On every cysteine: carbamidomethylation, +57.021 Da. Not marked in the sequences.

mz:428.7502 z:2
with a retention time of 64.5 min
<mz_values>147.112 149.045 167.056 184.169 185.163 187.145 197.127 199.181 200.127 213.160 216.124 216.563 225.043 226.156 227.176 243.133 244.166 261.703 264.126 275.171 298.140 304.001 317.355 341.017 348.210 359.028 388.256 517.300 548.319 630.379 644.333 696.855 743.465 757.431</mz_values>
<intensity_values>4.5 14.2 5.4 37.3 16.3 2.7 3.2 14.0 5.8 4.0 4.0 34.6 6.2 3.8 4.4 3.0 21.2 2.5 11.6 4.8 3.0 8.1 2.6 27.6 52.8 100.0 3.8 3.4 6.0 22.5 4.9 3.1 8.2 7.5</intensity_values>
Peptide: VLDWVPK
Reliability: probable
Modified residues: none
Chemical formula: C42H65N9O10
Theoretical neutral mass: 855.4854 Da
Precursor error: +0.5 ppm
Intensity explained: 14%
Backbone bonds with an ion: 4 of 6
From protein: Neuron navigator 1 (NAV1, A0AAA9TZB0)
Protein positions: 1937-1943
Taxon: Bos taurus
Precursor neutral mass: 855.486 Da
Residues whose order the peaks leave open: D3-V5
Fragment matches:
mz,ion
147.112,y1
244.166,y2
644.333,y5
757.431,y6
213.160,b2
226.156,y2-H2O
185.163,a2

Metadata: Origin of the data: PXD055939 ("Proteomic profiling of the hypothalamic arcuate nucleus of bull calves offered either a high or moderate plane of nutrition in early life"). The sample comes from Bos taurus. Tissue homogenised with beads, protein extracted and digested with the PreOmics iST kit; peptides in 3% acetonitrile/0.1% formic acid analysed by label-free nanoLC-MS/MS on an M-Class UPLC coupled to a Q Exactive HF-X; MaxQuant/Andromeda search. Conditions of this sample: material: hypothalamic arcuate nucleus. For digestion, trypsin was used. MS2 fragmentation method: HCD.